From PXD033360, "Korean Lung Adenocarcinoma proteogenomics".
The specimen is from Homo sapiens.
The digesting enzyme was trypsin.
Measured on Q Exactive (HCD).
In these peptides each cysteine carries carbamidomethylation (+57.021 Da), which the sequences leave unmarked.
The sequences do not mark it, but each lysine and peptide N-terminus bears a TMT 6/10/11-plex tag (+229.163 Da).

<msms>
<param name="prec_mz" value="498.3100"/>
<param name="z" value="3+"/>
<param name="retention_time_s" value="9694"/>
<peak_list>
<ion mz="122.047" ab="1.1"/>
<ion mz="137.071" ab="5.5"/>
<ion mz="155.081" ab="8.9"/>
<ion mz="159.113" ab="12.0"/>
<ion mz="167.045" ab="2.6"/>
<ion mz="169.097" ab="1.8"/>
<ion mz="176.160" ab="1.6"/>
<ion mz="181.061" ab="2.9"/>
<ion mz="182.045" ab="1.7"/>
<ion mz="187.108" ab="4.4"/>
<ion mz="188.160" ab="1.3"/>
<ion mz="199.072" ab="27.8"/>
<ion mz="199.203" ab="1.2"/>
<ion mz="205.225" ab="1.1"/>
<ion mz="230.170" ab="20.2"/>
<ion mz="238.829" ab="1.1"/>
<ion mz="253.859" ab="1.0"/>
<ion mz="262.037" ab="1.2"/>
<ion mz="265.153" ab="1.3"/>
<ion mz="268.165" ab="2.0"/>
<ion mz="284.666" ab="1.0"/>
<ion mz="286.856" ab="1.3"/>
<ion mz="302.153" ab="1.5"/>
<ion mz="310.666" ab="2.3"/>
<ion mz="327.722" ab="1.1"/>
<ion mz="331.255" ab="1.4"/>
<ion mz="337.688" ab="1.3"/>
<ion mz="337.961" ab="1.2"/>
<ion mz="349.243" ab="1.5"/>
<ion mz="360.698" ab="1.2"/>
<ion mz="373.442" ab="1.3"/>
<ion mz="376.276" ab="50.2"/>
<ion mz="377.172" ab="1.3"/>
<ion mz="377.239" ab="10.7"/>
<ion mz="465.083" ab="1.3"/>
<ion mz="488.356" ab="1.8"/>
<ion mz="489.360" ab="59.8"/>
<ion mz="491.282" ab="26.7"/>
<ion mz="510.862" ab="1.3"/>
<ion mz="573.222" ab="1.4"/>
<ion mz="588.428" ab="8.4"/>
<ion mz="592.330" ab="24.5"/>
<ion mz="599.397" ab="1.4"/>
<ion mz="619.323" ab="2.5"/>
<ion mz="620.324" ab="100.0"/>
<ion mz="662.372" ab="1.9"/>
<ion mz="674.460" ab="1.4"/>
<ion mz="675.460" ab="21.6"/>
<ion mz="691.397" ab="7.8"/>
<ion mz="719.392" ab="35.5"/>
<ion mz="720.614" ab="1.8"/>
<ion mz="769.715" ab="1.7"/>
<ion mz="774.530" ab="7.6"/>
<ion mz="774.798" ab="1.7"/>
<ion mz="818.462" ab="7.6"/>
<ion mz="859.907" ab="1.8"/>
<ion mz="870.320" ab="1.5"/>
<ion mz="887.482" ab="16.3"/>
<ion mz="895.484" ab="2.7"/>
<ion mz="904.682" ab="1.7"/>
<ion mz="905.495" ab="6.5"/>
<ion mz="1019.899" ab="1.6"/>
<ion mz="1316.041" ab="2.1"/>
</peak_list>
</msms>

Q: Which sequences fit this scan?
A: FNEVVSVLK (99%)

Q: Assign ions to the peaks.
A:
internal VS-CO: 159.113
internal VS-H2O: 169.097
internal VS: 187.108
intact tag: 230.170
a1+: 349.243
y1+: 376.276
b1+: 377.239
y2+: 489.360
b2+: 491.282
y3+: 588.428
a3+: 592.330
b3+: 620.324
y4+: 675.460
a4+: 691.397
b4+: 719.392
y5+: 774.530
b5+: 818.462
b6-H2O+: 887.482
b6+: 905.495

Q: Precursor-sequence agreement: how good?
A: Calculated m/z: 498.3095; error: +1.0 ppm.